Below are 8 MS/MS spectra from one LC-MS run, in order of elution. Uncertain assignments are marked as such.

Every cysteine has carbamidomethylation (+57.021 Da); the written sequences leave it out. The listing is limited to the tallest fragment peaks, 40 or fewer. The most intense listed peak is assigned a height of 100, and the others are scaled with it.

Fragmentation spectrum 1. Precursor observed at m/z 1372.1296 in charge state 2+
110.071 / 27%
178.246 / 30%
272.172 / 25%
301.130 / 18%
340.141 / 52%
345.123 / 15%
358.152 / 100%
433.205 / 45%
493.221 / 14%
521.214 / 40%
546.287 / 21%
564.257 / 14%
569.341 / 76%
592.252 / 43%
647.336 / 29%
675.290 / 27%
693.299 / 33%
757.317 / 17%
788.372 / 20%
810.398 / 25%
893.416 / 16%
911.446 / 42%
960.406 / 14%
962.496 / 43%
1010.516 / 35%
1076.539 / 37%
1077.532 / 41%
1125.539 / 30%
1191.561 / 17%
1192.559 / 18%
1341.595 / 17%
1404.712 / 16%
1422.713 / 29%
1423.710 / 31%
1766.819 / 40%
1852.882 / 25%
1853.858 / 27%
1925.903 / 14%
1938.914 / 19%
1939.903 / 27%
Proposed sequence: YGIENNQASPCSPTVDVTYTINGDK (prob. 90%)
Elemental formula: C116H179N31O44S
Peptide ends: one end was not made by the enzyme
Identified fragments:
110.071 / 27% [?]
178.246 / 30% [?]
272.172 / 25% [?]
301.130 / 18% [?]
340.141 / 52% [?]
345.123 / 15% [internal SPC]
358.152 / 100% [?]
433.205 / 45% [y4]
493.221 / 14% [?]
521.214 / 40% [?]
546.287 / 21% [y5]
564.257 / 14% [?]
569.341 / 76% [?]
592.252 / 43% [?]
647.336 / 29% [y6]
675.290 / 27% [?]
693.299 / 33% [?]
757.317 / 17% [?]
788.372 / 20% [?]
810.398 / 25% [y7]
893.416 / 16% [?]
911.446 / 42% [y8]
960.406 / 14% [b9-NH3]
962.496 / 43% [?]
1010.516 / 35% [y9]
1076.539 / 37% [?]
1077.532 / 41% [?]
1125.539 / 30% [y10]
1191.561 / 17% [?]
1192.559 / 18% [?]
1341.595 / 17% [?]
1404.712 / 16% [y13-H2O]
1422.713 / 29% [y13]
1423.710 / 31% [y13 13C]
1766.819 / 40% [y16]
1852.882 / 25% [?]
1853.858 / 27% [y17]
1925.903 / 14% [?]
1938.914 / 19% [?]
1939.903 / 27% [?]

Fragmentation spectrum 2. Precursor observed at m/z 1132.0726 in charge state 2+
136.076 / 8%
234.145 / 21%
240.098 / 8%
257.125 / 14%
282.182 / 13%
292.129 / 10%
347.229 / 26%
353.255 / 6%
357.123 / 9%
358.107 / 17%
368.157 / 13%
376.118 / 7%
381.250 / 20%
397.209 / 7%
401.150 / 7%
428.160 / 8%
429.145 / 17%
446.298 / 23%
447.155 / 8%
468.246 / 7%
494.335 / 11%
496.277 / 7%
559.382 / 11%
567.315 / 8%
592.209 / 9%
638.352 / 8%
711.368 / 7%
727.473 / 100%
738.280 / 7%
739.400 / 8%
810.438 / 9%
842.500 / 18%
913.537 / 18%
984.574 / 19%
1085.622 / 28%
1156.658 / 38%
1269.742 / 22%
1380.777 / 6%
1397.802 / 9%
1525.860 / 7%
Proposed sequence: EMN(+0.98)AYQQQLATAADPALVISK (prob. 95%)
Elemental formula: C98H159N25O34S
Identified fragments:
136.076 / 8% [imm. Y]
234.145 / 21% [y2]
240.098 / 8% [?]
257.125 / 14% [internal QQ]
282.182 / 13% [internal PAL]
292.129 / 10% [internal YQ]
347.229 / 26% [y3]
353.255 / 6% [?]
357.123 / 9% [?]
358.107 / 17% [b3-H2O]
368.157 / 13% [?]
376.118 / 7% [b3]
381.250 / 20% [internal PALV]
397.209 / 7% [internal DPAL]
401.150 / 7% [?]
428.160 / 8% [?]
429.145 / 17% [b4-H2O]
446.298 / 23% [y4]
447.155 / 8% [b4]
468.246 / 7% [?]
494.335 / 11% [internal PALVI]
496.277 / 7% [?]
559.382 / 11% [y5]
567.315 / 8% [?]
592.209 / 9% [b5-H2O]
638.352 / 8% [?]
711.368 / 7% [?]
727.473 / 100% [y7]
738.280 / 7% [b6]
739.400 / 8% [?]
810.438 / 9% [?]
842.500 / 18% [y8]
913.537 / 18% [y9]
984.574 / 19% [y10]
1085.622 / 28% [y11]
1156.658 / 38% [y12]
1269.742 / 22% [y13]
1380.777 / 6% [y14-NH3]
1397.802 / 9% [y14]
1525.860 / 7% [y15]

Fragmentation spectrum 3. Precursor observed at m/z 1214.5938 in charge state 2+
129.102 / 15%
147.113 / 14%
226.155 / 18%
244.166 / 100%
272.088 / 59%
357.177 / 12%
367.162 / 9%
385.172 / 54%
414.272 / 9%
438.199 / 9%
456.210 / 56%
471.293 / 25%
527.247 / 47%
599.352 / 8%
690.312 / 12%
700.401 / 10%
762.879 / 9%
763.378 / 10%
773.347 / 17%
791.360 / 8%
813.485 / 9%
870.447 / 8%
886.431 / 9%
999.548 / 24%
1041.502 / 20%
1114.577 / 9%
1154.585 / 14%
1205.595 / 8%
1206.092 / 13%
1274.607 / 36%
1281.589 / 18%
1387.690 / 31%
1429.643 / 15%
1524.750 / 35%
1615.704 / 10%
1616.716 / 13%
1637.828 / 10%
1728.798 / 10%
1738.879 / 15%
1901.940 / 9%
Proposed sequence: (+42.01)-DNIAAYTLHLCDGELTQGGLPK (prob. 90%)
Elemental formula: C105H166N28O36S
Identified fragments:
129.102 / 15% [y1-H2O]
147.113 / 14% [y1]
226.155 / 18% [y2-H2O]
244.166 / 100% [y2]
272.088 / 59% [b2]
357.177 / 12% [a3]
367.162 / 9% [b3-H2O]
385.172 / 54% [b3]
414.272 / 9% [y4]
438.199 / 9% [b4-H2O]
456.210 / 56% [b4]
471.293 / 25% [y5]
527.247 / 47% [b5]
599.352 / 8% [y6]
690.312 / 12% [b6]
700.401 / 10% [y7]
762.879 / 9% [y14^2+]
763.378 / 10% [y14^2+ 13C]
773.347 / 17% [b7-H2O]
791.360 / 8% [b7]
813.485 / 9% [y8]
870.447 / 8% [?]
886.431 / 9% [b8-H2O]
999.548 / 24% [y10]
1041.502 / 20% [b9]
1114.577 / 9% [y11]
1154.585 / 14% [b10]
1205.595 / 8% [parent-H2O^2+]
1206.092 / 13% [parent-NH3^2+]
1274.607 / 36% [y12]
1281.589 / 18% [?]
1387.690 / 31% [y13]
1429.643 / 15% [b12]
1524.750 / 35% [y14]
1615.704 / 10% [b14]
1616.716 / 13% [b14 13C]
1637.828 / 10% [y15]
1728.798 / 10% [b15]
1738.879 / 15% [y16]
1901.940 / 9% [y17]

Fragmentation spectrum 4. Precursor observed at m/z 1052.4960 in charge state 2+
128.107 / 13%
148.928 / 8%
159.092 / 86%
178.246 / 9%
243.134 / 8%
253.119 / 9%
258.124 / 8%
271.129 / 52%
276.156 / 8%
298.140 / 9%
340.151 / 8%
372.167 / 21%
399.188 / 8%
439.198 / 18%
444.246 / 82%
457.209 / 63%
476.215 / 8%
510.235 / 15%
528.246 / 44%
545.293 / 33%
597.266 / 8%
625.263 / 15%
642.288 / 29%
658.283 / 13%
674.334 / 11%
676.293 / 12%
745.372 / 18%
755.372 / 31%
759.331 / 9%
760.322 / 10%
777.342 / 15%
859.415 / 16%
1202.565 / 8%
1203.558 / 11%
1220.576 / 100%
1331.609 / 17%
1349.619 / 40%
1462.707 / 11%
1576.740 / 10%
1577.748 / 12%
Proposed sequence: (+42.01)-IDWANIEPTYNAETPAEK (prob. 80%)
Identified fragments:
128.107 / 13% [a1]
148.928 / 8% [?]
159.092 / 86% [imm. W]
178.246 / 9% [?]
243.134 / 8% [a2]
253.119 / 9% [b2-H2O]
258.124 / 8% [internal WA]
271.129 / 52% [b2]
276.156 / 8% [y2]
298.140 / 9% [internal PAE]
340.151 / 8% [?]
372.167 / 21% [internal WAN]
399.188 / 8% [internal AETP]
439.198 / 18% [b3-H2O]
444.246 / 82% [y4]
457.209 / 63% [b3]
476.215 / 8% [internal PTYN]
510.235 / 15% [b4-H2O]
528.246 / 44% [b4]
545.293 / 33% [y5]
597.266 / 8% [?]
625.263 / 15% [b5-NH3]
642.288 / 29% [b5]
658.283 / 13% [?]
674.334 / 11% [y6]
676.293 / 12% [internal PTYNAE]
745.372 / 18% [y7]
755.372 / 31% [b6]
759.331 / 9% [?]
760.322 / 10% [?]
777.342 / 15% [?]
859.415 / 16% [y8]
1202.565 / 8% [y11-H2O]
1203.558 / 11% [y11-NH3]
1220.576 / 100% [y11]
1331.609 / 17% [y12-H2O]
1349.619 / 40% [y12]
1462.707 / 11% [y13]
1576.740 / 10% [y14]
1577.748 / 12% [y14 13C]

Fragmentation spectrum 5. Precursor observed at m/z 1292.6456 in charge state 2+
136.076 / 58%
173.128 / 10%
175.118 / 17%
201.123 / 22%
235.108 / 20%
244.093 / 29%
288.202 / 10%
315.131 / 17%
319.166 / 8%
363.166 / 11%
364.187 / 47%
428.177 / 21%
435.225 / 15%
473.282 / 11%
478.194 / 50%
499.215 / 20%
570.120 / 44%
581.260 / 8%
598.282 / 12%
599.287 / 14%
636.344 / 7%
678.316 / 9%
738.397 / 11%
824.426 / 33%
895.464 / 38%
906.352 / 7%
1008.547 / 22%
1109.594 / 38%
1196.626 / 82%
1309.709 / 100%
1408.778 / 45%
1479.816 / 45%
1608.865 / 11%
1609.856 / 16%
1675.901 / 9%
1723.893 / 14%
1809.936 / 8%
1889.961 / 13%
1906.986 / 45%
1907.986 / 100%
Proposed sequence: SIYAQDPSNEAVLSTLASTYNALR (prob. 99%)
Elemental formula: C112H178N30O40
Peptide ends: one end was not made by the enzyme
Identified fragments:
136.076 / 58% [imm. Y]
173.128 / 10% [a2]
175.118 / 17% [y1]
201.123 / 22% [b2]
235.108 / 20% [internal YA]
244.093 / 29% [internal QD]
288.202 / 10% [y2]
315.131 / 17% [internal AQD]
319.166 / 8% [?]
363.166 / 11% [internal YAQ]
364.187 / 47% [b3]
428.177 / 21% [internal QDPS]
435.225 / 15% [b4]
473.282 / 11% [y4]
478.194 / 50% [internal YAQD]
499.215 / 20% [internal PSNEA]
570.120 / 44% [?]
581.260 / 8% [?]
598.282 / 12% [internal PSNEAV]
599.287 / 14% [?]
636.344 / 7% [y5]
678.316 / 9% [b6]
738.397 / 11% [?]
824.426 / 33% [y7]
895.464 / 38% [y8]
906.352 / 7% [?]
1008.547 / 22% [y9]
1109.594 / 38% [y10]
1196.626 / 82% [y11]
1309.709 / 100% [y12]
1408.778 / 45% [y13]
1479.816 / 45% [y14]
1608.865 / 11% [y15]
1609.856 / 16% [y15 13C]
1675.901 / 9% [?]
1723.893 / 14% [?]
1809.936 / 8% [y17]
1889.961 / 13% [y18-NH3]
1906.986 / 45% [y18]
1907.986 / 100% [y18 13C]

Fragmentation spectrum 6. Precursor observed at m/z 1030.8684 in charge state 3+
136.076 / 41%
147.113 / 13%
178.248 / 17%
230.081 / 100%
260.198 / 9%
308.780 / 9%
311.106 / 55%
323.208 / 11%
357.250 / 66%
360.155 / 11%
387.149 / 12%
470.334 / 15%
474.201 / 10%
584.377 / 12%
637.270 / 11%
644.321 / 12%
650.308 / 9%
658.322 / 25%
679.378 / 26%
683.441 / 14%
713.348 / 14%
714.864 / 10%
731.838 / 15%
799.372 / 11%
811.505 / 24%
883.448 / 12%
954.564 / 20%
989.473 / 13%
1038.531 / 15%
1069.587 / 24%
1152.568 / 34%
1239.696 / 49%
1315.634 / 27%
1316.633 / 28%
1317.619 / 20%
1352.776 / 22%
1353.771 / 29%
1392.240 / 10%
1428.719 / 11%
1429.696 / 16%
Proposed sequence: YM(+15.99)PPKLENPFDNYIIGLDE(+14.02)GAVNIPLK (prob. 45%); else YM(+15.99)PPKLENPFDNYILGLDE(+14.02)GAVNIPLK (prob. 45%)
Identified fragments (top candidate):
136.076 / 41% [imm. Y]
147.113 / 13% [y1]
178.248 / 17% [?]
230.081 / 100% [?]
260.198 / 9% [y2]
308.780 / 9% [?]
311.106 / 55% [b2]
323.208 / 11% [internal PPK]
357.250 / 66% [y3]
360.155 / 11% [internal PFD]
387.149 / 12% [internal DE(+14.02)GA]
470.334 / 15% [y4]
474.201 / 10% [internal NPFD]
584.377 / 12% [y5]
637.270 / 11% [?]
644.321 / 12% [?]
650.308 / 9% [?]
658.322 / 25% [?]
679.378 / 26% [internal PPKLEN]
683.441 / 14% [y6]
713.348 / 14% [?]
714.864 / 10% [?]
731.838 / 15% [b12^2+]
799.372 / 11% [?]
811.505 / 24% [y8]
883.448 / 12% [?]
954.564 / 20% [y9]
989.473 / 13% [b8]
1038.531 / 15% [?]
1069.587 / 24% [y10]
1152.568 / 34% [?]
1239.696 / 49% [y12]
1315.634 / 27% [?]
1316.633 / 28% [?]
1317.619 / 20% [?]
1352.776 / 22% [y13]
1353.771 / 29% [y13 13C]
1392.240 / 10% [?]
1428.719 / 11% [?]
1429.696 / 16% [?]

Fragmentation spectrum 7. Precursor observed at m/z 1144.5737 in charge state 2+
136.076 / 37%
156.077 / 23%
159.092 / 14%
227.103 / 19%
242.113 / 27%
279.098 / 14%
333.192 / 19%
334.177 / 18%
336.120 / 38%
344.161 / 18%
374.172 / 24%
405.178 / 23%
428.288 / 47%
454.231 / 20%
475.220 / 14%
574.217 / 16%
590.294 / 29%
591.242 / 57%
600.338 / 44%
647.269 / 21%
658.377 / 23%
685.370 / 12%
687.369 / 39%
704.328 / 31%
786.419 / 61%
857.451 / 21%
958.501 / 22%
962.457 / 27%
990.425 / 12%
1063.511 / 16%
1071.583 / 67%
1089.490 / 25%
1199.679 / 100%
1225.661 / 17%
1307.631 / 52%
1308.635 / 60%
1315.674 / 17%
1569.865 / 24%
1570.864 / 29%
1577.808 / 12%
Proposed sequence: DYGLYVYVTE(+14.02)DGLVSPQIDK (prob. 20%); else DYGLYVYVTE(+14.02)DGIVSPQIDK (prob. 20%)
Identified fragments (top candidate):
136.076 / 37% [imm. Y]
156.077 / 23% [?]
159.092 / 14% [?]
227.103 / 19% [?]
242.113 / 27% [?]
279.098 / 14% [b2]
333.192 / 19% [?]
334.177 / 18% [internal YGL]
336.120 / 38% [b3]
344.161 / 18% [?]
374.172 / 24% [?]
405.178 / 23% [?]
428.288 / 47% [?]
454.231 / 20% [internal PQID]
475.220 / 14% [?]
574.217 / 16% [?]
590.294 / 29% [?]
591.242 / 57% [?]
600.338 / 44% [y5]
647.269 / 21% [?]
658.377 / 23% [?]
685.370 / 12% [?]
687.369 / 39% [y6]
704.328 / 31% [?]
786.419 / 61% [?]
857.451 / 21% [?]
958.501 / 22% [?]
962.457 / 27% [?]
990.425 / 12% [?]
1063.511 / 16% [?]
1071.583 / 67% [?]
1089.490 / 25% [?]
1199.679 / 100% [?]
1225.661 / 17% [?]
1307.631 / 52% [?]
1308.635 / 60% [?]
1315.674 / 17% [y12]
1569.865 / 24% [?]
1570.864 / 29% [?]
1577.808 / 12% [y14]

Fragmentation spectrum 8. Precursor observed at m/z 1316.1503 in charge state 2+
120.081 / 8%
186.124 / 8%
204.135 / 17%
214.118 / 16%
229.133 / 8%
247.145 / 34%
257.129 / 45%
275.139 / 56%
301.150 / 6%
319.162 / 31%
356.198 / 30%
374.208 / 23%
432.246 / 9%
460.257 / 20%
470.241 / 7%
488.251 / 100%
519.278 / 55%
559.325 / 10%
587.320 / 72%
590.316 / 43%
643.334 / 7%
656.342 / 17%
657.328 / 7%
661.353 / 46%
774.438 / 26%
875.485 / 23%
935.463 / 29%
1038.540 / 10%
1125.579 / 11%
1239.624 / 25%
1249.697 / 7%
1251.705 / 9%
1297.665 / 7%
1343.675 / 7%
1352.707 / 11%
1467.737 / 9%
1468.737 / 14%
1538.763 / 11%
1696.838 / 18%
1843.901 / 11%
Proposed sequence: (+26.02)-FTVNVSNFGTADINSYTLAASIDGK (prob. 90%)
Identified fragments:
120.081 / 8% [imm. F]
186.124 / 8% [y2-H2O]
204.135 / 17% [y2]
214.118 / 16% [internal VN]
229.133 / 8% [?]
247.145 / 34% [a2]
257.129 / 45% [b2-H2O]
275.139 / 56% [b2]
301.150 / 6% [y3-H2O]
319.162 / 31% [y3]
356.198 / 30% [b3-H2O]
374.208 / 23% [b3]
432.246 / 9% [y4]
460.257 / 20% [a4]
470.241 / 7% [b4-H2O]
488.251 / 100% [b4]
519.278 / 55% [y5]
559.325 / 10% [a5]
587.320 / 72% [b5]
590.316 / 43% [y6]
643.334 / 7% [?]
656.342 / 17% [b6-H2O]
657.328 / 7% [b6-NH3]
661.353 / 46% [y7]
774.438 / 26% [y8]
875.485 / 23% [y9]
935.463 / 29% [b8]
1038.540 / 10% [y10]
1125.579 / 11% [y11]
1239.624 / 25% [y12]
1249.697 / 7% [?]
1251.705 / 9% [?]
1297.665 / 7% [?]
1343.675 / 7% [?]
1352.707 / 11% [y13]
1467.737 / 9% [y14]
1468.737 / 14% [y14 13C]
1538.763 / 11% [y15]
1696.838 / 18% [y17]
1843.901 / 11% [y18]

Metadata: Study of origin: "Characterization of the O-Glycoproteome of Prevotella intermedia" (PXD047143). Species: Prevotella intermedia ATCC 25611 = DSM 20706. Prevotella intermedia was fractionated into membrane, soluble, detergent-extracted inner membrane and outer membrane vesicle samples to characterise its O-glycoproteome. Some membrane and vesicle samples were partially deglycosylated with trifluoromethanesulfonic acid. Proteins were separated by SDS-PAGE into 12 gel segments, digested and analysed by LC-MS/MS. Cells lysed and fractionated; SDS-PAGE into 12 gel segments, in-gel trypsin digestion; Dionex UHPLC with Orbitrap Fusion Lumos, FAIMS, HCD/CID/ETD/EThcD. Recorded for this sample: strain: ATCC 25611. Enzyme used for proteolysis: trypsin. Spectra from Orbitrap Fusion Lumos.